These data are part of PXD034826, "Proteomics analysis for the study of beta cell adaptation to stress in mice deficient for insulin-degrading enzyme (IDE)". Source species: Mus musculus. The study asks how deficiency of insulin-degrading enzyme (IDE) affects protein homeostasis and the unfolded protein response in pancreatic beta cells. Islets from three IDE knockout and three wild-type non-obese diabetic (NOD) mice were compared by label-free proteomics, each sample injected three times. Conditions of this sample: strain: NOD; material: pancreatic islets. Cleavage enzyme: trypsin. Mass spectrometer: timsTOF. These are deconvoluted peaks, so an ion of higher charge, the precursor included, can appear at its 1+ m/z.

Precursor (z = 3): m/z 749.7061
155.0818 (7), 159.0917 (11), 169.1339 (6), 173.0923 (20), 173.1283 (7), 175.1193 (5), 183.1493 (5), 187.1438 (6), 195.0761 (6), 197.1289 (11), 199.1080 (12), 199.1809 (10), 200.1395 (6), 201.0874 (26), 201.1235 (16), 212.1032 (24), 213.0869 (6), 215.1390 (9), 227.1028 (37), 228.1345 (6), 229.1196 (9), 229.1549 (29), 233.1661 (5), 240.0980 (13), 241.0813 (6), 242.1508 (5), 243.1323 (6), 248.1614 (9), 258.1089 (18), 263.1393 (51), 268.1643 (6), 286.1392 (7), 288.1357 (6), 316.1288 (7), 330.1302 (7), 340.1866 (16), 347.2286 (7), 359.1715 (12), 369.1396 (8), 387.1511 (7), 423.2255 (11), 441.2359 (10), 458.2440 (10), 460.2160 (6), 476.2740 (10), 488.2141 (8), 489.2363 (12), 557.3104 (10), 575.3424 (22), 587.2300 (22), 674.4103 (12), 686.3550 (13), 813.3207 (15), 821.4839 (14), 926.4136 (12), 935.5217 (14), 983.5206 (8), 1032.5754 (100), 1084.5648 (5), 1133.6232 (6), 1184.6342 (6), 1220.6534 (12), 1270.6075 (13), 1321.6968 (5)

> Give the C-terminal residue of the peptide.
K, lysine.

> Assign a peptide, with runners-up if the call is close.
AEEQEPELTSTPNFVVEVTK
Match probability: 0.99

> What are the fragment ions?
y2: 248.1614
y3: 347.2286
y4: 476.2740
y5: 575.3424
y6: 674.4103
y7: 821.4839
y8: 935.5217
y9: 1032.5754
y10: 1133.6232
y11: 1220.6534
y12: 1321.6968
b2: 201.0874
b3: 330.1302
b5: 587.2300
b7: 813.3207
b8: 926.4136
a2: 173.0923
int STP: 286.1392
int PEL: 340.1866
int PNF: 359.1715
int EEQ-H2O: 369.1396
int EEQ: 387.1511
int PELT: 441.2359
int PNFV: 458.2440
int PNFVV: 557.3104
int PNFVVE: 686.3550

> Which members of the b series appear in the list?
b2, b3, b5, b7 and b8.

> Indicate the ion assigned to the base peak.
The ion y9 accounts for m/z 1032.5754: the last 9 residues (PNFVVEVTK), charge 1+.

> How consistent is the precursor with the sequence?
Referenced to the computed m/z of 749.7058, the error is +0.5 ppm.

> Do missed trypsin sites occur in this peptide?
No site was missed.